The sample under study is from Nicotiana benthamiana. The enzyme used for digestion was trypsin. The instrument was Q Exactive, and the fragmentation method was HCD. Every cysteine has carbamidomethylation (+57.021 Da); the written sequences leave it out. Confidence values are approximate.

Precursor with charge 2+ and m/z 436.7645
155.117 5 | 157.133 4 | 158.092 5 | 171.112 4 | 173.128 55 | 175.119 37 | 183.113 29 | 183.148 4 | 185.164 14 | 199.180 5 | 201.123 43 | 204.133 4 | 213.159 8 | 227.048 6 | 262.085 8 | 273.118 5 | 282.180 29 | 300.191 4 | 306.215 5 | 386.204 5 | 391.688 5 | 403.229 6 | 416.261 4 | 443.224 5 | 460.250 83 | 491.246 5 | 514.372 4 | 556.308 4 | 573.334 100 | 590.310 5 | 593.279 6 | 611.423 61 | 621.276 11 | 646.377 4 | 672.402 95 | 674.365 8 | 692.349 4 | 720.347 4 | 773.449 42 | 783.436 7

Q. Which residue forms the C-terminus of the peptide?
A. Arginine, R.

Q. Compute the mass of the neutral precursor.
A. A neutral mass of 871.514 Da follows from (m/z − 1.00728) × 2.

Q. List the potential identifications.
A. VTVLGLDR (near certain, 99%)

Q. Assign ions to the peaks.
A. [(573.334, "y5"), (672.402, "y6"), (460.250, "y4"), (173.128, "a2"), (201.123, "b2"), (773.449, "y7"), (175.119, "y1"), (183.113, "b2-18"), (282.180, "b3-18"), (185.164, "int VL-28"), (213.159, "int VL"), (403.229, "y3"), (273.118, "y2-17"), (386.204, "y3-17"), (443.224, "y4-17"), (158.092, "y1-17"), (300.191, "b3"), (556.308, "y5-17"), (171.112, "int LG")]

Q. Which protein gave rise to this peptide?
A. Alpha-xylosidase 1-like (LOC104245254, A0A1U7YB13, Nicotiana sylvestris), residues 856 to 863; the same sequence is also encoded elsewhere (other genes: 1).

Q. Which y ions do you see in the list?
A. y1, y3, y4, y5, y6 and y7.